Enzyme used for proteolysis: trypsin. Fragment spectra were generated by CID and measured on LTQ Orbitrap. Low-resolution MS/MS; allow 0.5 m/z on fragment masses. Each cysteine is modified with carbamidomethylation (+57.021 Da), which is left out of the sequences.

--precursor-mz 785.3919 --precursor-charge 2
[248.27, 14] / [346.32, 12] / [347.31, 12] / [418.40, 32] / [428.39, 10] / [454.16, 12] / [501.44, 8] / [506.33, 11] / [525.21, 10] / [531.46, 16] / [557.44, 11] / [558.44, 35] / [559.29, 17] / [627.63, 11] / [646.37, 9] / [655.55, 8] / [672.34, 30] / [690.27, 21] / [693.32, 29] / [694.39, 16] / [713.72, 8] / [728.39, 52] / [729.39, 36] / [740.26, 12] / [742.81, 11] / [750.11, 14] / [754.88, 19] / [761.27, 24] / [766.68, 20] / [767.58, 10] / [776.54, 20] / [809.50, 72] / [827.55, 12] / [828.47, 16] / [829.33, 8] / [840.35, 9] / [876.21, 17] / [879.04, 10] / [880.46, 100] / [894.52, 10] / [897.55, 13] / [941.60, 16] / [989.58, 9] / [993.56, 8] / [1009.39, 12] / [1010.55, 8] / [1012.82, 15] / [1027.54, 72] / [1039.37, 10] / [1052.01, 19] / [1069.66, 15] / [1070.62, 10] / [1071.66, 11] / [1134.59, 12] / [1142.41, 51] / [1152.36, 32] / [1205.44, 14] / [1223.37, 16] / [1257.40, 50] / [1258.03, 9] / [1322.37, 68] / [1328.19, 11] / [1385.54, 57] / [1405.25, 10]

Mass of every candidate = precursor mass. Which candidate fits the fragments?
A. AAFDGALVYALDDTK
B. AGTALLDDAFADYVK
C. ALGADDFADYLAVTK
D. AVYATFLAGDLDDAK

C (ALGADDFADYLAVTK). Looking at matched b and y ions, we get 4 for A, 3 for B, 22 for C and 5 for D.

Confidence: 99%
Fragment annotation:
mz,ion
248.27,y2
347.31,y3
418.40,y4
428.39,b5
525.21,b6-H2O
531.46,y5
672.34,b7-H2O
690.27,b7
693.32,y13++
750.11,y14++
761.27,b8
776.54,prec-H2O++
809.50,y7
876.21,b9
880.46,y8
1009.39,y9-H2O
1010.55,y9-H2O isotope
1027.54,y9
1039.37,b10
1142.41,y10
1152.36,b11
1205.44,b12-H2O
1223.37,b12
1257.40,y11
1322.37,b13
1385.54,y13